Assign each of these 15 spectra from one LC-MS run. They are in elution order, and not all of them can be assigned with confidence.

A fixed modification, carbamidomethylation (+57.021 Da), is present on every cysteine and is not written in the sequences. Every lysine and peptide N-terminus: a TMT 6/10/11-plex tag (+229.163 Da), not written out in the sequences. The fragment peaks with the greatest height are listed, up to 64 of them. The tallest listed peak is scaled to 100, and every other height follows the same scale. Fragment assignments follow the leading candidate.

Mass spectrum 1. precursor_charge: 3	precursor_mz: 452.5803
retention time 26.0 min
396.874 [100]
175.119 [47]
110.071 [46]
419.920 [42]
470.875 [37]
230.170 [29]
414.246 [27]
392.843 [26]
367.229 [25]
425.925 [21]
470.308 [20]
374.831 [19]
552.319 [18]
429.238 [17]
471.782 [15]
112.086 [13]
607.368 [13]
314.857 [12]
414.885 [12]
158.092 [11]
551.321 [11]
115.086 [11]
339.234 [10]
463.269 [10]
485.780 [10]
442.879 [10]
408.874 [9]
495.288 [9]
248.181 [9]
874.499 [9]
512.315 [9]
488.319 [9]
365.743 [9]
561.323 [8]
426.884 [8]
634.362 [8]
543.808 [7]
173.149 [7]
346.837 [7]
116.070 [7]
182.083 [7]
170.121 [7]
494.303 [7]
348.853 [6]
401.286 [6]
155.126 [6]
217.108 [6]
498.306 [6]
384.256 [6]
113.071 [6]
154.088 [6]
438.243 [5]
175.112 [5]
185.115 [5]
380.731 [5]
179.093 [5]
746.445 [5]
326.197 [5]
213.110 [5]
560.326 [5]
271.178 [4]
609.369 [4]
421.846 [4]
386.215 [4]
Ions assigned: y1 (175.119) | imm(H) (110.071) | parent-H3PO4+++ (419.920) | tag ion (230.170) | b1 (367.229) | y4-H3PO4 (470.308) | b5-H3PO4++ (429.238) | imm(R-NH3) (112.086) | y5-H3PO4 (607.368) | y1-NH3 (158.092) | a1 (339.234) | b6-H3PO4++ (485.780) | b2 (495.288) | b3-NH3 (634.362) | y3 (401.286) | y3-NH3 (384.256) | b3++ (326.197) | y2-NH3 (271.178) | b4-NH3++ (386.215)
Peptide matches:
- HQRHS(+79.97)LLR: very high, 99%
PTMs: phosphorylation on S5
Calculated mass: 1354.7186 Da

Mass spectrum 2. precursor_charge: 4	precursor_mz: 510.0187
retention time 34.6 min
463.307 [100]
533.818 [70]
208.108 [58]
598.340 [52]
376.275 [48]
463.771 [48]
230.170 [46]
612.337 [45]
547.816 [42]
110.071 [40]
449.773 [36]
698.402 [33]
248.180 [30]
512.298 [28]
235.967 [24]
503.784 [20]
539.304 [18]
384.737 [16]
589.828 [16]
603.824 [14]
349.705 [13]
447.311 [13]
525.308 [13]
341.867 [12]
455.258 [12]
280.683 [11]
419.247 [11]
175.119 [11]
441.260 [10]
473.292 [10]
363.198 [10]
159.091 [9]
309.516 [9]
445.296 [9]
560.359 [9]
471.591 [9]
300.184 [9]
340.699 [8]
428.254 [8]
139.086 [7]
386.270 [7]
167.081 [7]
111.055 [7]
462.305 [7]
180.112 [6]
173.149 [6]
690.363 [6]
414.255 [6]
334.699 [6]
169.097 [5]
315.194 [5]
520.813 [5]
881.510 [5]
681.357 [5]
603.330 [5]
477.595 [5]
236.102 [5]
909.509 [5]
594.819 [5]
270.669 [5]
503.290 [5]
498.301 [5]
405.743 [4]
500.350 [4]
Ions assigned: y2 (463.307) | y1 (376.275) | b6++ (463.771) | tag ion (230.170) | b9++ (612.337) | b8++ (547.816) | b7++ (512.298) | b7-NH3++ (503.784) | b8-NH3++ (539.304) | b4++ (384.737) | b9-NH3++ (603.824) | b7+++ (341.867) | b6-NH3++ (455.258) | y3++ (280.683) | b5-H2O++ (419.247) | b6+++ (309.516) | y2-H2O (445.296) | y3 (560.359) | b5++ (428.254) | b1 (386.270) | b11-H3PO4++ (690.363) | int(AP) (169.097) | y4-H3PO4++ (315.194) | b9-H2O++ (603.330) | b6-NH3 (909.509) | b7-H2O++ (503.290)
Peptide matches:
- RRPESAPAESS(+79.97)PSK: high, 90%
- RRPESAPAES(+79.97)SPSK: very low, 5%
The peaks do not settle the modification site.
PTMs: phosphorylation on S11
Calculated mass: 2036.0458 Da

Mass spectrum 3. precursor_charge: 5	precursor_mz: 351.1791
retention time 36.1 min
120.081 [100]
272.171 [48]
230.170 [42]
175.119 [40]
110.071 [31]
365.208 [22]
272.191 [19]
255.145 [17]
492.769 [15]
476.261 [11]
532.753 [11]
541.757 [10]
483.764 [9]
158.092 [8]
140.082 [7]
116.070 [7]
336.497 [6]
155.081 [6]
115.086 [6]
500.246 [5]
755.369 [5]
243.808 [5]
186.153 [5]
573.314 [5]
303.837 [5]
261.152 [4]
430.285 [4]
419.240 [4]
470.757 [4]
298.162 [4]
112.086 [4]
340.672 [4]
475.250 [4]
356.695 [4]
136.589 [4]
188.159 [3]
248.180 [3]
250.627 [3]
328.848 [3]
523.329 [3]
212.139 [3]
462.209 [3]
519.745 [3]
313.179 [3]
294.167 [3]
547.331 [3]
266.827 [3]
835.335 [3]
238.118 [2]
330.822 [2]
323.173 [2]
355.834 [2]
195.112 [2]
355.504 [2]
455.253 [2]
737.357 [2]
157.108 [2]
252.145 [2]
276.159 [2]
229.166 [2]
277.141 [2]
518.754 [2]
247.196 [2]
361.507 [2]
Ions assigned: imm(F) (120.081) | y2 (272.171) | tag ion (230.170) | y1 (175.119) | imm(H) (110.071) | b4-H3PO4++ (365.208) | y2-NH3 (255.145) | b7-H3PO4++ (492.769) | y4 (476.261) | b7-H2O++ (532.753) | b7++ (541.757) | y1-NH3 (158.092) | int(GP) (155.081) | y5 (573.314) | y3 (419.240) | imm(R-NH3) (112.086) | y2++ (136.589) | b2 (523.329) | int(RH) (294.167) | int(PP) (195.112) | y1-H2O (157.108) | b7+++ (361.507)
Peptide matches:
- HRHS(+79.97)PTGPPGFPR: very high, 98%
PTMs: phosphorylation on S4
Calculated mass: 1750.8620 Da

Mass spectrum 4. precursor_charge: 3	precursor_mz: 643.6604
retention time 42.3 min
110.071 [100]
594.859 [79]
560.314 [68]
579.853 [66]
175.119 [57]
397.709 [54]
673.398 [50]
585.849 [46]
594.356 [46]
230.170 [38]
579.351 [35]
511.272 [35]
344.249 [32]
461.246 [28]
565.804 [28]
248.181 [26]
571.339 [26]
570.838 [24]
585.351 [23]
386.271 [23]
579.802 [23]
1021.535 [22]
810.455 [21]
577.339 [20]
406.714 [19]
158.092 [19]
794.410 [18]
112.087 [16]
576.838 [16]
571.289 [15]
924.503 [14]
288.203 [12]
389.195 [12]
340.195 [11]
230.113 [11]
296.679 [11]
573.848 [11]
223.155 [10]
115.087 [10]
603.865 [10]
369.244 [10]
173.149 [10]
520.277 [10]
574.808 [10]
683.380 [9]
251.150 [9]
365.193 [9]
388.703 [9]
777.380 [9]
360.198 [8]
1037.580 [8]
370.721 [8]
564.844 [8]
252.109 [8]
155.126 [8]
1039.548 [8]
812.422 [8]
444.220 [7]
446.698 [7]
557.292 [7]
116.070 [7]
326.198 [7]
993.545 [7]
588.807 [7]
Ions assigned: imm(H) (110.071) | y5 (560.314) | y1 (175.119) | b5-H3PO4++ (397.709) | y6 (673.398) | tag ion (230.170) | b7-H3PO4++ (511.272) | y4 (461.246) | b1 (386.271) | b8-H3PO4++ (579.802) | b7-H3PO4 (1021.535) | y7 (810.455) | y1-NH3 (158.092) | b5-H3PO4 (794.410) | imm(R-NH3) (112.087) | y8 (924.503) | b4-H3PO4++ (340.195) | int(TQ) (230.113) | b3-H3PO4++ (296.679) | int(HL-CO) (223.155) | int(HL) (251.150) | int(INH) (365.193) | y3 (360.198) | y9 (1037.580) | int(NH) (252.109) | y4-NH3 (444.220) | b5++ (446.698)
Peptide matches:
- RHS(+79.97)SDINHLVTQGR: high, 90%
- RHSS(+79.97)DINHLVTQGR: very low, 10%
The peaks do not settle the modification site.
PTMs: phosphorylation on S3
Calculated mass: 1927.9581 Da

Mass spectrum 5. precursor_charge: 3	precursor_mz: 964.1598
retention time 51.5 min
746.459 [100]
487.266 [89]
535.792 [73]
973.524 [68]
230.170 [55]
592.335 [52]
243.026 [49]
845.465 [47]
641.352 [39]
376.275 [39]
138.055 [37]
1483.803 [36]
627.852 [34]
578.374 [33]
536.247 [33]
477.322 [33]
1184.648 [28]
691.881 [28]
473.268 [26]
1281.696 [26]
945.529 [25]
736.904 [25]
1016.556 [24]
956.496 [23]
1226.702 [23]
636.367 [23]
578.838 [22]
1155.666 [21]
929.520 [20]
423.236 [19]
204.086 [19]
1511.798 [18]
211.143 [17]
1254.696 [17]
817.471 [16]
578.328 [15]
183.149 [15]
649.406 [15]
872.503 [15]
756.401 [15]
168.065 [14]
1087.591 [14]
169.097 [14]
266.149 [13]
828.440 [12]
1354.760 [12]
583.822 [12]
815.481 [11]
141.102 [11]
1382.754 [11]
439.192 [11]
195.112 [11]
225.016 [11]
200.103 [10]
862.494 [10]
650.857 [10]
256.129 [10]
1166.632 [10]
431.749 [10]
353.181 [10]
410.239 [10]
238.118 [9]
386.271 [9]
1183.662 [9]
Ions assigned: y5 (746.459) | b7++ (487.266) | b8++ (535.792) | b7 (973.524) | tag ion (230.170) | b9++ (592.335) | b6 (845.465) | y12-H3PO4++ (641.352) | y1 (376.275) | a12 (1483.803) | b10++ (627.852) | y3 (578.374) | y2 (477.322) | y11-H3PO4 (1184.648) | b11++ (691.881) | y12-H3PO4 (1281.696) | a7 (945.529) | y9-H3PO4 (1016.556) | b7-NH3 (956.496) | a10 (1226.702) | a9 (1155.666) | y8-H3PO4 (929.520) | b6++ (423.236) | b12 (1511.798) | int(PL) (211.143) | b10 (1254.696) | a6 (817.471) | int(PL-CO) (183.149) | y4 (649.406) | y7-H3PO4 (872.503) | b12++ (756.401) | y10-H3PO4 (1087.591) | int(PA) (169.097) | int(PPA) (266.149) | b6-NH3 (828.440) | a11 (1354.760) | b9-NH3++ (583.822) | y6-H3PO4 (815.481) | int(PA-CO) (141.102) | b11 (1382.754) | int(PP) (195.112) | int(AQ) (200.103) | int(PAS) (256.129) | b9-NH3 (1166.632) | int(PPAS) (353.181) | int(QPLA) (410.239) | int(PAS-H2O) (238.118) | b1 (386.271) | b9 (1183.662)
Peptide matches:
- RATASEQPLAQEPPASGGS(+79.97)PATTK: very high, 99%
PTMs: phosphorylation on S19
Calculated mass: 2889.4639 Da

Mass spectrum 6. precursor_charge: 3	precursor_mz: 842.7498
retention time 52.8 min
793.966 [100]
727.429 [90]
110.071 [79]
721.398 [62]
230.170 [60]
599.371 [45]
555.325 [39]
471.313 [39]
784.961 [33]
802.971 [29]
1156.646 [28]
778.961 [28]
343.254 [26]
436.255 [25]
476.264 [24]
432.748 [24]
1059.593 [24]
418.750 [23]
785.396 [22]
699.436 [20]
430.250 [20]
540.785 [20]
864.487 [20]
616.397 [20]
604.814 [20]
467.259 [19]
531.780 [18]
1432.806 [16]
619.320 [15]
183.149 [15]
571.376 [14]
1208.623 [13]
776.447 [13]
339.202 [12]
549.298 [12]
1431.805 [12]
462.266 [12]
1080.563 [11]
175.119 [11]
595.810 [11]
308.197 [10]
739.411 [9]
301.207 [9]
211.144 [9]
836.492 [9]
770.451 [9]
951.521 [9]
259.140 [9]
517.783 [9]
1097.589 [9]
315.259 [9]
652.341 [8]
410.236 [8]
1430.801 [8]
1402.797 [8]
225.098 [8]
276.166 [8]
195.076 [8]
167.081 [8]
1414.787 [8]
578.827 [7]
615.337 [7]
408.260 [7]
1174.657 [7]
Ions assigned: b4 (727.429) | imm(H) (110.071) | tag ion (230.170) | b3 (599.371) | y5-CH4SO (555.325) | b2 (471.313) | b1 (343.254) | int(QPPL) (436.255) | b6++ (476.264) | b5++ (432.748) | y7-H3PO4 (785.396) | a4 (699.436) | b7++ (540.785) | b5 (864.487) | b8++ (604.814) | b6-H2O++ (467.259) | b7-H2O++ (531.780) | y5 (619.320) | int(PL-CO) (183.149) | a3 (571.376) | b8 (1208.623) | int(PLQ) (339.202) | b7 (1080.563) | y1 (175.119) | b8-H2O++ (595.810) | int(PPL) (308.197) | int(PL) (211.144) | a5 (836.492) | b6 (951.521) | y2-NH3 (259.140) | a1 (315.259) | int(HS) (225.098) | y2 (276.166)
Peptide matches:
- LQQQHSEQPPLQPS(+79.97)PVM(+15.99)TR: very high, 99%
PTMs: phosphorylation on S14 and oxidation on M17
Calculated mass: 2525.2301 Da

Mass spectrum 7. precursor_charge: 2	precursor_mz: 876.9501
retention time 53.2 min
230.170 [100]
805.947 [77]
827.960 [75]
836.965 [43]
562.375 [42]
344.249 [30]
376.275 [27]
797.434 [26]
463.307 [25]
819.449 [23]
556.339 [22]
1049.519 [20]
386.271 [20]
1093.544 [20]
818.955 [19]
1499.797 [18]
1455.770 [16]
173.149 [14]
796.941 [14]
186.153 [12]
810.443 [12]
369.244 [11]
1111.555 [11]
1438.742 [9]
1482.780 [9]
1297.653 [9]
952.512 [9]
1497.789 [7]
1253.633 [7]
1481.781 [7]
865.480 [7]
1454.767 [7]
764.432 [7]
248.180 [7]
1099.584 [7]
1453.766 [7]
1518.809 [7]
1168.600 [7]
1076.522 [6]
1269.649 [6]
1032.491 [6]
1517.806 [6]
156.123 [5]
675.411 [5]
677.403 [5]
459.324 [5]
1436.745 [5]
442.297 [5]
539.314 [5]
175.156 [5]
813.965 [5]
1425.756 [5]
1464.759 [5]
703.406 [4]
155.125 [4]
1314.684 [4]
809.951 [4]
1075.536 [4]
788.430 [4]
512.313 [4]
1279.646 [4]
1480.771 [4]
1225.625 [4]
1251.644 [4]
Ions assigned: tag ion (230.170) | parent-H3PO4++ (827.960) | y3 (562.375) | y1 (376.275) | y2 (463.307) | b3-H3PO4 (556.339) | b1 (386.271) | b8-H3PO4 (1093.544) | y7 (952.512) | y6 (865.480) | y5 (764.432) | y8 (1099.584) | y9-H3PO4 (1168.600) | y10-H3PO4 (1269.649) | y4 (677.403) | a2 (459.324) | b4-H3PO4 (703.406) | b10-H3PO4 (1279.646)
Peptide matches:
- RTS(+79.97)FSTSDVSK: high, 85%
- RT(+79.97)SFSTSDVSK: very low, 10%
The peaks do not settle the modification site.
PTMs: phosphorylation on S3
Calculated mass: 1751.8861 Da

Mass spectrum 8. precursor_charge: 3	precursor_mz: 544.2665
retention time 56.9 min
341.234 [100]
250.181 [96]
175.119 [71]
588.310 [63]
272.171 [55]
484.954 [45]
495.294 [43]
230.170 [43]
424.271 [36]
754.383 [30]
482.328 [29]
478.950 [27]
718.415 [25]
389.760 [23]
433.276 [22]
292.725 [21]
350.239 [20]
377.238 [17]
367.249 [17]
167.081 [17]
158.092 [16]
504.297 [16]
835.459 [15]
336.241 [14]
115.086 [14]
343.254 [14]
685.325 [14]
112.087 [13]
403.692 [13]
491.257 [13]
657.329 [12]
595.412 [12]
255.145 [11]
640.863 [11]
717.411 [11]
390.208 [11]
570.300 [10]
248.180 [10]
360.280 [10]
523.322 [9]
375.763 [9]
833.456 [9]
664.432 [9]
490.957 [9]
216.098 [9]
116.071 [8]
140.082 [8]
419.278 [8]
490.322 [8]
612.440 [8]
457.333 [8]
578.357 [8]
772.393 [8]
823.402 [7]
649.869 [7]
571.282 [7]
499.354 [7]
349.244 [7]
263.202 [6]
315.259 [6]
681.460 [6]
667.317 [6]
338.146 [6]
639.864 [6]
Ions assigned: b4-H3PO4++ (341.234) | b2++ (250.181) | y1 (175.119) | y5 (588.310) | tag ion (230.170) | y7-H3PO4 (754.383) | b2-NH3 (482.328) | b5-H3PO4++ (389.760) | y1-NH3 (158.092) | b1 (343.254) | imm(R-NH3) (112.087) | y4 (491.257) | y6-H3PO4 (657.329) | b3-NH3 (595.412) | y3 (390.208) | y5-H2O (570.300) | int(SQ) (216.098) | b3 (612.440) | y5-NH3 (571.282) | b2 (499.354) | a1 (315.259) | b4-H3PO4 (681.460)
Peptide matches:
- LRLS(+79.97)PS(+79.97)PTSQR: high, 95%
PTMs: phosphorylation on S4 and phosphorylation on S6
Calculated mass: 1629.7844 Da

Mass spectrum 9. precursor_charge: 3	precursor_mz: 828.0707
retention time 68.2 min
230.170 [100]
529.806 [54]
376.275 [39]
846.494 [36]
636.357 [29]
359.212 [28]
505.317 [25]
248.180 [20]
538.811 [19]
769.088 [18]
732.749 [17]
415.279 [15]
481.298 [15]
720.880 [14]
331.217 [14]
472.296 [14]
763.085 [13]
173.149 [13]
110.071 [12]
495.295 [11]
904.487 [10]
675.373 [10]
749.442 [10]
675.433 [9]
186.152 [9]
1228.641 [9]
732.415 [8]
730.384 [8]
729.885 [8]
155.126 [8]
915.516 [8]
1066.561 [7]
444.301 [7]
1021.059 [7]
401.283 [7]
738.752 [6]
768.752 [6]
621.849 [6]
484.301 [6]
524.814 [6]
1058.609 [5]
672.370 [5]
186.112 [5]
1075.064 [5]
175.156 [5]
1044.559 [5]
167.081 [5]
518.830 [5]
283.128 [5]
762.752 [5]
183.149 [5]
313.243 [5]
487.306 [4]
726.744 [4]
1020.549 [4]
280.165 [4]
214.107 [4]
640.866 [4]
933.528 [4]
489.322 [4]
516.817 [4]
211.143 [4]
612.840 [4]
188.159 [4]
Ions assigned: tag ion (230.170) | b5-H3PO4++ (529.806) | y1 (376.275) | y5 (846.494) | y3 (636.357) | b1 (359.212) | y2 (505.317) | b3++ (415.279) | a1 (331.217) | b2 (472.296) | b4++ (495.295) | y4 (749.442) | y9-H3PO4 (1228.641) | y4-NH3 (732.415) | y6-H3PO4 (915.516) | a2 (444.301) | b7-H3PO4++ (621.849) | b5-H3PO4 (1058.609) | y7-H3PO4 (1044.559) | int(PL-CO) (183.149) | y2-H2O (487.306) | int(PL) (211.143)
Peptide matches:
- EIKCS(+79.97)PSES(+79.97)PLMEK: high, 90%
- EIKCS(+79.97)PS(+79.97)ESPLMEK: very low, 5%
The peaks do not settle the modification site.
PTMs: phosphorylation on S5 and phosphorylation on S9
Calculated mass: 2481.1906 Da

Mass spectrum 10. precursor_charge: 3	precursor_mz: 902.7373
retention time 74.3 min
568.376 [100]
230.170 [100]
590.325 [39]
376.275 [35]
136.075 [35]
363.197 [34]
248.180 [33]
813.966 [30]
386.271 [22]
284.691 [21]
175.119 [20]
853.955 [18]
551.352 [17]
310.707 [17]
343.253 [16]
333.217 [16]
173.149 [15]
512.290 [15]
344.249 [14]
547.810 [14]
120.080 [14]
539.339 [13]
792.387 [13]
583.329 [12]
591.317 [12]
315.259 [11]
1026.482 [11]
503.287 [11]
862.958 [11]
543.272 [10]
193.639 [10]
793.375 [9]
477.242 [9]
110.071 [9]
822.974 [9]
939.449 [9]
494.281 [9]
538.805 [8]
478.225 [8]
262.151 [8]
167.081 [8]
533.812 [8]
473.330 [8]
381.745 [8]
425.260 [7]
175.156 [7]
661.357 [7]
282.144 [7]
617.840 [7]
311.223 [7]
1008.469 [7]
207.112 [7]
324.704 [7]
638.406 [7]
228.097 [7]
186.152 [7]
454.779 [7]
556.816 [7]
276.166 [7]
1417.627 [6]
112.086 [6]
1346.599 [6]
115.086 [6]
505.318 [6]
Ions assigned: b3-H3PO4 (568.376) | tag ion (230.170) | y5 (590.325) | imm(Y) (136.075) | y3 (363.197) | b1 (386.271) | b3-H3PO4++ (284.691) | y1 (175.119) | b4-H3PO4++ (333.217) | b8-H3PO4++ (512.290) | b9-H3PO4++ (547.810) | imm(F) (120.080) | y7 (792.387) | b10-H3PO4++ (583.329) | y9 (1026.482) | b1++ (193.639) | y4 (477.242) | y8 (939.449) | b5-H3PO4++ (381.745) | b6-H3PO4++ (425.260) | int(PPS) (282.144) | y9-H2O (1008.469) | y2 (276.166) | imm(R-NH3) (112.086)
Peptide matches:
- RLS(+79.97)PPSSSAASSY(+79.97)SFSDLNSTR: very low, 35%
- RLS(+79.97)PPSSSAASS(+79.97)YSFSDLNSTR: very low, 30%
- RLS(+79.97)PPSSSAAS(+79.97)SYSFSDLNSTR: very low, 25%
- RLS(+79.97)PPSSSAASSYS(+79.97)FSDLNSTR: very low, 10%
The peaks do not settle the modification site.

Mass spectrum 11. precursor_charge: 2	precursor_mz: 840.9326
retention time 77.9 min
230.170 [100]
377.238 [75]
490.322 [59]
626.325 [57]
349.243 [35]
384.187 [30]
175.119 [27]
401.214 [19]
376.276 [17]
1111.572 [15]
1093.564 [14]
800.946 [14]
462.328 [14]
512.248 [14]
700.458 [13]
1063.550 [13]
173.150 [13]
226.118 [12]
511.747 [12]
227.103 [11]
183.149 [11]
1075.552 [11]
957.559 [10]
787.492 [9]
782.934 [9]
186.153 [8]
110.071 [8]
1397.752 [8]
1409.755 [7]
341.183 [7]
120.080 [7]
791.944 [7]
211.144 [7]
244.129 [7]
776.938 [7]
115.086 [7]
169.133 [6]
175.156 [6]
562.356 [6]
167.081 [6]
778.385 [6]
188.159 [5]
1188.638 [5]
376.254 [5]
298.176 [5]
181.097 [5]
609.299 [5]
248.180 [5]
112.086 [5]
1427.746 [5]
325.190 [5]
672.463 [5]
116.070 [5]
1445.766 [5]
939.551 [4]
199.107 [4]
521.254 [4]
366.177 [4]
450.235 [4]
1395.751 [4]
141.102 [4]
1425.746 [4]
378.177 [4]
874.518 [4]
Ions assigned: tag ion (230.170) | b1 (377.238) | b2 (490.322) | y5 (626.325) | a1 (349.243) | y3-NH3 (384.187) | y1 (175.119) | y3 (401.214) | y10-H3PO4 (1093.564) | a2 (462.328) | y4-NH3 (512.248) | b4 (700.458) | int(PQ) (226.118) | int(PE) (227.103) | int(LP-CO) (183.149) | b7-H3PO4 (957.559) | b5 (787.492) | imm(F) (120.080) | parent-H3PO4++ (791.944) | int(LP) (211.144) | int(PIS) (298.176) | y5-NH3 (609.299) | imm(R-NH3) (112.086) | a4 (672.463) | int(PE-CO) (199.107) | b6 (874.518)
Peptide matches:
- FLPISST(+79.97)PQPER: high, 95%
- FLPISS(+79.97)TPQPER: very low, 5%
The peaks do not settle the modification site.
PTMs: phosphorylation on T7
Calculated mass: 1679.8487 Da

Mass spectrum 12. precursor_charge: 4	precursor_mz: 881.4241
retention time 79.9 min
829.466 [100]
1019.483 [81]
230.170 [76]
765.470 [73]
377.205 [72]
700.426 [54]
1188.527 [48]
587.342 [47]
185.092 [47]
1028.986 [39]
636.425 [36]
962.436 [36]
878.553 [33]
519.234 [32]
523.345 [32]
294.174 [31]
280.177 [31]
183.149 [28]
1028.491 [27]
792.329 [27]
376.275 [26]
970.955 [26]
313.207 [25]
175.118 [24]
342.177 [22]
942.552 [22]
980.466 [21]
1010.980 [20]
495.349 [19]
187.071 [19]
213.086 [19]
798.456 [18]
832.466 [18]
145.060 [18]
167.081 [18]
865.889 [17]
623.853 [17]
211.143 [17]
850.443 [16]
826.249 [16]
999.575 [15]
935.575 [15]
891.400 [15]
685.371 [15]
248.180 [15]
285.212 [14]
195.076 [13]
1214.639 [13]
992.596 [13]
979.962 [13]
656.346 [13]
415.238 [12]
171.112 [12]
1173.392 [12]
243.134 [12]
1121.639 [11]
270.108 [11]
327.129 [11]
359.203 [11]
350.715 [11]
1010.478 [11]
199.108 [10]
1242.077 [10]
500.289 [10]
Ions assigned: b5 (829.466) | y19-H3PO4++ (1019.483) | tag ion (230.170) | b5-CH4SO (765.470) | b1 (377.205) | b4 (700.426) | y11 (1188.527) | b3 (587.342) | int(PS) (185.092) | b4-CH4SO (636.425) | y9 (962.436) | b6-CH4SO (878.553) | y4 (519.234) | b3-CH4SO (523.345) | int(PL-CO) (183.149) | y7 (792.329) | y18-H3PO4++ (970.955) | y1 (175.118) | y3-NH3 (342.177) | b6 (942.552) | int(GE) (187.071) | int(GS) (145.060) | int(PS-H2O) (167.081) | y16-H3PO4++ (865.889) | int(PL) (211.143) | b7 (999.575) | b7-CH4SO (935.575) | y8 (891.400) | b8-CH4SO (992.596) | int(LG) (171.112) | int(LE) (243.134) | b9-CH4SO (1121.639) | y3 (359.203) | int(TP) (199.108) | y24-H3PO4++ (1242.077)
Peptide matches:
- M(+15.99)PLLELGGETTPPLSTERS(+79.97)PEAVGSECPSR: moderate, 65%
- M(+15.99)PLLELGGETT(+79.97)PPLSTERSPEAVGSECPSR: very low, 15%
- M(+15.99)PLLELGGETTPPLS(+79.97)TERSPEAVGSECPSR: very low, 10%
- M(+15.99)PLLELGGETTPPLST(+79.97)ERSPEAVGSECPSR: very low, 10%
The peaks do not settle the modification site.

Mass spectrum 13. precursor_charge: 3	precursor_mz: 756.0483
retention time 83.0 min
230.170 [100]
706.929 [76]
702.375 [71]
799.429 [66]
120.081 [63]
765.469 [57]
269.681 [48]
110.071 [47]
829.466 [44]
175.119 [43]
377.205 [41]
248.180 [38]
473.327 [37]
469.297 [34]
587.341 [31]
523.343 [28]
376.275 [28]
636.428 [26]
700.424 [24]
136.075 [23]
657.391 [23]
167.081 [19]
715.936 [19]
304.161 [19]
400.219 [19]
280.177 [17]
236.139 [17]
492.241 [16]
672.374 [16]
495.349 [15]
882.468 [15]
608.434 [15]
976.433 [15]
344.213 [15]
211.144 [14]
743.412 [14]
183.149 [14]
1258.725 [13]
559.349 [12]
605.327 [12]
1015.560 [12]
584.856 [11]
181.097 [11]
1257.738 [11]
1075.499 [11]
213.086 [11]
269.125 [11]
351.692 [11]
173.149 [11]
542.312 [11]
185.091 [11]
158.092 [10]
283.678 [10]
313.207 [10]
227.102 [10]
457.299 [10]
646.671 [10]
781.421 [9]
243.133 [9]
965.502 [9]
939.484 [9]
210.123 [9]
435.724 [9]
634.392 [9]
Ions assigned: tag ion (230.170) | y6 (702.375) | y7 (799.429) | b5-CH4SO (765.469) | b5 (829.466) | y1 (175.119) | b1 (377.205) | b3 (587.341) | b3-CH4SO (523.343) | b4-CH4SO (636.428) | b4 (700.424) | y2 (304.161) | y7++ (400.219) | y4 (492.241) | y8-H3PO4 (882.468) | a3 (559.349) | y5 (605.327) | y6++ (351.692) | y1-NH3 (158.092) | y7-H2O (781.421)
Peptide matches:
- M(+15.99)PLLELGGETT(+79.97)PPLSTER: high, 95%
PTMs: oxidation on M1 and phosphorylation on T11
Calculated mass: 2265.1167 Da

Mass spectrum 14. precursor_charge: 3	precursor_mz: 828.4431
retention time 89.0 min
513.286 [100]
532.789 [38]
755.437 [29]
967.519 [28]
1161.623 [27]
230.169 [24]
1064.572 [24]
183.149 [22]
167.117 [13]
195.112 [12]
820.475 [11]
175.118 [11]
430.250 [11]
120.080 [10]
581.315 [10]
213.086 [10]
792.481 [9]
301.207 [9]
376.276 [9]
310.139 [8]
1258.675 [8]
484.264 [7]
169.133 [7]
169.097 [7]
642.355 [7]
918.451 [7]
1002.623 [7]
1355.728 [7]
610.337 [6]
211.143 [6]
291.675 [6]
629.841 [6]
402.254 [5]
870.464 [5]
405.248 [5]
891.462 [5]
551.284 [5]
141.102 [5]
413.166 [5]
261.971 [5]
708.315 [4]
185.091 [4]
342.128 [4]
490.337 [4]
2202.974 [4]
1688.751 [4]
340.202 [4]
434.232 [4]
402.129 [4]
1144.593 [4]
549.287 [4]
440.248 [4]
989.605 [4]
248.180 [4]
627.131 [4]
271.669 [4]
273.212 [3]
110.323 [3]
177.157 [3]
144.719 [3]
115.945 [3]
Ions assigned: b3-H3PO4 (513.286) | y9++ (532.789) | y6 (755.437) | y8 (967.519) | y10 (1161.623) | tag ion (230.169) | y9 (1064.572) | int(PL-CO) (183.149) | int(PP-CO) (167.117) | int(PP) (195.112) | b6-H3PO4 (820.475) | y1 (175.118) | b2 (430.250) | y10++ (581.315) | int(PD) (213.086) | b1 (301.207) | int(PPD) (310.139) | y11 (1258.675) | y8++ (484.264) | y5 (642.355) | b6 (918.451) | y12 (1355.728) | b4-H3PO4 (610.337) | int(PL) (211.143) | y11++ (629.841) | a2 (402.254) | y7 (870.464) | int(PPLP) (405.248) | int(PPDIQ) (551.284) | b4 (708.315) | int(PD-CO) (185.091) | y10-NH3 (1144.593) | a1 (273.212)
Peptide matches:
- AET(+79.97)PPLPIPPPPPDIQPLER: very high, 99%
PTMs: phosphorylation on T3
Calculated mass: 2482.3076 Da

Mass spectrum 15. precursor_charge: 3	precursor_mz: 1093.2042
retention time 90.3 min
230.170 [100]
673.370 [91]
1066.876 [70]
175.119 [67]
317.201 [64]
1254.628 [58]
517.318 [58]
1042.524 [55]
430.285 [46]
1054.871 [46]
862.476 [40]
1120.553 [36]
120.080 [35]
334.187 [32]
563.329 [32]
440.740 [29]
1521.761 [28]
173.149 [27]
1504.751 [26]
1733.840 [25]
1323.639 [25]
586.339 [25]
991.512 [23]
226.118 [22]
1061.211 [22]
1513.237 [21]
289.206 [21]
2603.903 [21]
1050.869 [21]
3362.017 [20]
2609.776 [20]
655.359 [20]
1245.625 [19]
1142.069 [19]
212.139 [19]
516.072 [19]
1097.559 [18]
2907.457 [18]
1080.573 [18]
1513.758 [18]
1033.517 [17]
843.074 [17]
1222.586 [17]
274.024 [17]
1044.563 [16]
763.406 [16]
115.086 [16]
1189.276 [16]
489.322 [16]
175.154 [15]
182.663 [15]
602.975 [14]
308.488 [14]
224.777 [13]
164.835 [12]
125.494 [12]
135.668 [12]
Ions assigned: tag ion (230.170) | b5-H3PO4 (673.370) | y1 (175.119) | b1 (317.201) | b3 (517.318) | b2 (430.285) | y7 (862.476) | y9 (1120.553) | imm(F) (120.080) | y4 (563.329) | b4-H2O (586.339) | y8 (991.512) | a1 (289.206) | y18-NH3++ (1033.517) | y6 (763.406) | a3 (489.322)
Peptide matches:
- SLSSS(+79.97)PQAQPPRPAELSDEEVAELFQR: moderate, 65%
- SLSS(+79.97)SPQAQPPRPAELSDEEVAELFQR: very low, 20%
The peaks do not settle the modification site.

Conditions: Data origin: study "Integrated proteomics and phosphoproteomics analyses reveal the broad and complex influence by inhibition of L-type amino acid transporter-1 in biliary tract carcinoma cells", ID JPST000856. Species sampled: Homo sapiens. Sample details: strain: HuCCT1; material: biliary tract cancer cells; extract: IMAC phosphopeptide enrichment. Protein digestion was performed with trypsin. Acquisition was done on Q Exactive.